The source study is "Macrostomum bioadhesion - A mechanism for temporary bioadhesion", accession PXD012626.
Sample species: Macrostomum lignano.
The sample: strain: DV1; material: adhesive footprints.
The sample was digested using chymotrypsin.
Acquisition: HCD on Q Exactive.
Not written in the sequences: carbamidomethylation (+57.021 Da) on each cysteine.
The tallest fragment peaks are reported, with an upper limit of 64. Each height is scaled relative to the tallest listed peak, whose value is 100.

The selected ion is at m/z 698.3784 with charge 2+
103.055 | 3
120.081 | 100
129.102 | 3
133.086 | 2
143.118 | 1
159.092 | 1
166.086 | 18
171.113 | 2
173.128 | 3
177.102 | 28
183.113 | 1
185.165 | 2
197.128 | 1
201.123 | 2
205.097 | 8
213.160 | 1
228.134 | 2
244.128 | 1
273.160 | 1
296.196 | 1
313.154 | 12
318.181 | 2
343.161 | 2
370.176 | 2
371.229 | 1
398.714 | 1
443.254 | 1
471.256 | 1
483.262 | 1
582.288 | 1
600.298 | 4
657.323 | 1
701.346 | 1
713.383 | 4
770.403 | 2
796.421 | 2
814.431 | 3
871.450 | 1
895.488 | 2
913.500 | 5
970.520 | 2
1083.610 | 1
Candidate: INDKEITVIGFF (prob. 99%)
Elemental formula: C66H102N14O19
Precursor error: -1.7 ppm
Cleavages seen: 10 of 11
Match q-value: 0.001
Neutral mass: 1394.742 Da
Residues whose order the peaks leave open: I1-N2
Matched peaks:
166.086 → y1+
313.154 → y2+
370.176 → y3+
483.262 → y4+
228.134 → b2+
343.161 → b3+
471.256 → b4+
600.298 → b5+
713.383 → b6+
814.431 → b7+
913.500 → b8+
1083.610 → b10+
582.288 → b5-H2O+
796.421 → b7-H2O+
398.714 → b7-H2O++
895.488 → b8-H2O+
143.118 → internal-IG-CO
171.113 → internal-IG
173.128 → internal-TV-CO
177.102 → internal-GF-CO
183.113 → internal-TV-H2O
185.165 → internal-VI-CO
201.123 → internal-TV
205.097 → internal-GF
213.160 → internal-VI
244.128 → internal-DK
318.181 → internal-IGF
371.229 → internal-KEI
120.081 → immonium F